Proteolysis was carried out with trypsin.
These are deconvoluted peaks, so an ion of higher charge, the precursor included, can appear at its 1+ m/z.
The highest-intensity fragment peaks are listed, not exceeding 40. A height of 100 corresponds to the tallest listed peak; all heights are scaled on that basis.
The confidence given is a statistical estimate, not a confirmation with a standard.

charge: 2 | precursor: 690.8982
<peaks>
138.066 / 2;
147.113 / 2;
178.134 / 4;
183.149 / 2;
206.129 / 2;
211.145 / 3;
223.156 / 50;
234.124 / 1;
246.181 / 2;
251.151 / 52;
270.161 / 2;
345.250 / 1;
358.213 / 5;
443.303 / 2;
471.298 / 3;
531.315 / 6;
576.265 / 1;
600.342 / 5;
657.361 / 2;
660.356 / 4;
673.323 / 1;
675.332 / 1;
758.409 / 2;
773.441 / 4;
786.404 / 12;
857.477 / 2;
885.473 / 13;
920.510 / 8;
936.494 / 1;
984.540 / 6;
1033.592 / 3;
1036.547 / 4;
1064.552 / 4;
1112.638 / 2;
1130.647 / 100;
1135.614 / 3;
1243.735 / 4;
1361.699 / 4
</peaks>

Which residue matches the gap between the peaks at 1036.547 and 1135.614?
The peaks are 99.067 apart, matching valine (V) with residue mass 99.068.

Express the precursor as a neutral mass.
1379.782 Da, from (m/z − 1.00728) × 2.

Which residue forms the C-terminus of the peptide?
K, that is, lysine.

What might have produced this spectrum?
HLPLFLEGEVVK (high, 99%)

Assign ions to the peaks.
  147.113 y1
  246.181 y2
  345.250 y3
  531.315 y5
  660.356 y6
  773.441 y7
  920.510 y8
  1033.592 y9
  1130.647 y10
  1243.735 y11
  251.151 b2
  1036.547 b9
  1135.614 b10
  1112.638 y10-H2O
  223.156 a2
  183.149 int(LP-CO)
  211.145 int(LP)
  358.213 int(PLF)
  471.298 int(LPLF)
  600.342 int(PLFLE)
  657.361 int(PLFLEG)

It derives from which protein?
Riboflavin kinase (LOC113499353, A0A7E5W5V1, Trichoplusia ni), residues 24 to 35.

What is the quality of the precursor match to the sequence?
Against the calculated m/z of 690.8979, the error is +0.4 ppm.

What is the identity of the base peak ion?
Peak m/z 1130.647 -> y10: the last 10 residues (PLFLEGEVVK), charge 1+.